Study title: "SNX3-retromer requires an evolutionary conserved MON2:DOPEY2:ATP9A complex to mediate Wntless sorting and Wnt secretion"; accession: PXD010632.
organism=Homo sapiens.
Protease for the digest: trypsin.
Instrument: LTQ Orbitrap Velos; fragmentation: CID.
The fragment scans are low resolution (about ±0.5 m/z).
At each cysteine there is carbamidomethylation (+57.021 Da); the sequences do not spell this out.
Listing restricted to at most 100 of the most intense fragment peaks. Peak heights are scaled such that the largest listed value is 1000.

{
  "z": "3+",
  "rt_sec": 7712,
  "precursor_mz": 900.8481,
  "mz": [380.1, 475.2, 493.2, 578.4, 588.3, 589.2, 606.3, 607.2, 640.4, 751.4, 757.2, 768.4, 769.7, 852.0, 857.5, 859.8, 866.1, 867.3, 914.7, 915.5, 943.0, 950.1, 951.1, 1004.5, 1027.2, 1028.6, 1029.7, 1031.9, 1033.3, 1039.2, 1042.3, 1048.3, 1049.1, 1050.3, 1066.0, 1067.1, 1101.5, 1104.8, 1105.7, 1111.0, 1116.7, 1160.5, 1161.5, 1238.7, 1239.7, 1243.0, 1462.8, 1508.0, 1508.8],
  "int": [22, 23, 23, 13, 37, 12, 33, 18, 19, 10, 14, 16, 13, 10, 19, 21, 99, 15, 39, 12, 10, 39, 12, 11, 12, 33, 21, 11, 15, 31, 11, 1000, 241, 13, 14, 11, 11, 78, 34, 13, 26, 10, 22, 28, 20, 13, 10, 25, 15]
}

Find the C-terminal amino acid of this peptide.
The residue is lysine (K).

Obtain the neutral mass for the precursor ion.
Evaluating 3 × (m/z − 1.00728) gives 2699.522 Da.

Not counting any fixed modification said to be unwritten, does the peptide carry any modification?
Yes, it carries a heavy SILAC label on K11 and a heavy SILAC label on K25.

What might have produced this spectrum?
1. SEYLLPVAPSK(+8.01)PTAPIFLQGLSDLK(+8.01): confident

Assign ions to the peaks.
b3 at 380.1 | b4-H2O at 475.2 | b4 at 493.2 | b5-H2O at 588.3 | b5-H2O isotope at 589.2 | b5 at 606.3 | y16²⁺ at 866.1 | y17²⁺ at 914.7 | y18²⁺ at 950.1 | y9 at 1028.6 | y9 isotope at 1029.7 | y20-H2O²⁺ at 1039.2 | y20²⁺ at 1048.3 | y21²⁺ at 1104.8 | y22²⁺ at 1161.5 | y11 at 1238.7 | y11 isotope at 1239.7 | b14 at 1462.8 | y14 at 1508.0 | y14 isotope at 1508.8

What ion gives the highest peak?
That's y20²⁺ at m/z 1048.3, in other words the last 20 residues (PVAPSKPTAPIFLQGLSDLK), charge 2+.

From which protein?
Myosin light chain kinase, smooth muscle (MYLK, Q15746), residues 609 to 633.

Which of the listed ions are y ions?
y9, y11, y14, y16, y17, y18, y20, y21 and y22.

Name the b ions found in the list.
b3, b4, b5 and b14.